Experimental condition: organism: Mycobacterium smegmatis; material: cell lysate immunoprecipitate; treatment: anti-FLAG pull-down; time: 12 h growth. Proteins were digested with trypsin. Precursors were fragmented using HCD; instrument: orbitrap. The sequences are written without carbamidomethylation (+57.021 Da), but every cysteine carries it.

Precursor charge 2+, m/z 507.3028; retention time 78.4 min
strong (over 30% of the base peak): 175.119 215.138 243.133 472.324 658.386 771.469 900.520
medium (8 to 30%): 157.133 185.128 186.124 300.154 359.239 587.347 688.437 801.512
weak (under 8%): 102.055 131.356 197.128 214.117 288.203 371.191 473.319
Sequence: IELADIALR, 99%
Mass error: -0.6 ppm | Intensity explained: 88% | Cleavages seen: 8 of 8 | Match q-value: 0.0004 | Observed mass: 1012.591 Da
Peaks accounted for:
* 175.12 = y1+ +R
* 288.20 = y2+ +L
* 359.24 = y3+ +A
* 472.32 = y4+ +I
* 587.35 = y5+ +D
* 658.39 = y6+ +A
* 771.47 = y7+ +L
* 900.52 = y8+ +E
* 243.13 = b2+ +IE
* 215.14 = a2+
* 157.13 = int. LA-CO
* 185.13 = int. LA
* 300.15 = int. LAD
* 371.19 = int. ADIA
* 102.06 = immonium E